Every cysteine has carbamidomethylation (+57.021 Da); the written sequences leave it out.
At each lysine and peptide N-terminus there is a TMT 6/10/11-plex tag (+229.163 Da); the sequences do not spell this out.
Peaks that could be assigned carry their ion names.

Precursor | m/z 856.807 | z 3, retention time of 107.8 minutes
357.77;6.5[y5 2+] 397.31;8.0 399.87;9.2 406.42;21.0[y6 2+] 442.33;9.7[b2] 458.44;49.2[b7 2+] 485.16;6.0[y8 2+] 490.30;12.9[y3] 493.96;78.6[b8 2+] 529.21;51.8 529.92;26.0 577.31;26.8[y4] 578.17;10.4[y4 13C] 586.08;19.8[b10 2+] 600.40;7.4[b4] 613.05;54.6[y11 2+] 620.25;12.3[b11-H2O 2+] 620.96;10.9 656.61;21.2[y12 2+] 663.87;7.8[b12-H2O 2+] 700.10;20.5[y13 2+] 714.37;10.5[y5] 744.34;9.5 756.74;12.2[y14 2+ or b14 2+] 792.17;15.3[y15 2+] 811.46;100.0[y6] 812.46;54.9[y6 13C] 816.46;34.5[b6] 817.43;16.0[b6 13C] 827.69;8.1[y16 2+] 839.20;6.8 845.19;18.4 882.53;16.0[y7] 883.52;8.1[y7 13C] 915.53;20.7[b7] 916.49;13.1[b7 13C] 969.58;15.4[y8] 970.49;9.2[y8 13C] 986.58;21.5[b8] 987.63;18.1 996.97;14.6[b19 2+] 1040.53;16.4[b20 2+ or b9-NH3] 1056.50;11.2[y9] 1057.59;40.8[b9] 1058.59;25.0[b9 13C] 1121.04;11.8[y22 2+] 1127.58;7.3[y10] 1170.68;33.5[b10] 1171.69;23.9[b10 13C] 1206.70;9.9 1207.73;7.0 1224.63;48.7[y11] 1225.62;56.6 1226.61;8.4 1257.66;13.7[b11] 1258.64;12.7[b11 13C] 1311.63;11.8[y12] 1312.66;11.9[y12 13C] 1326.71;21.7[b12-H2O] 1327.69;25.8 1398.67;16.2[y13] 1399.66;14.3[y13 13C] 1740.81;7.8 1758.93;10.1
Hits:
- VLSASEVAALSSPASSAPHSGGK (0.99)
Modified residues: only the fixed ones
Elemental formula: C105[13C]8H188N28[15N]2O37
Share of listed intensity explained: 79%
Cleavages seen: 18 of 22
From protein: Chromodomain-helicase-DNA-binding protein 8 (CHD8, Q9HCK8)
Species: Homo sapiens
Observed mass: 2567.399 Da
Order taken from the database: S3-A4, S5-E6, G21-K23

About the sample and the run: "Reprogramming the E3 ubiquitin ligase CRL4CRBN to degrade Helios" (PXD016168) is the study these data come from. The sample analysed here came from Homo sapiens. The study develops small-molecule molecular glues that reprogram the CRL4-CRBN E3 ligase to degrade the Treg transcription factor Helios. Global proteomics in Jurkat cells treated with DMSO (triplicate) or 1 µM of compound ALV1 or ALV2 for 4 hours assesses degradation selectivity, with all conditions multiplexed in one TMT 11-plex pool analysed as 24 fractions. Sample conditions: run type: fraction series; strain: Jurkat; material: cells; health: T-cell acute lymphoblastic leukemia cell line; time: 4 hours; tmt channels: vehicle (DMSO) x3, ALV1 1 µM, ALV2 1 µM; fraction: 2. Protein digestion was performed with trypsin. Spectra were recorded on Orbitrap Fusion Lumos using CID fragmentation. The fragment scans are low resolution (about ±0.5 m/z).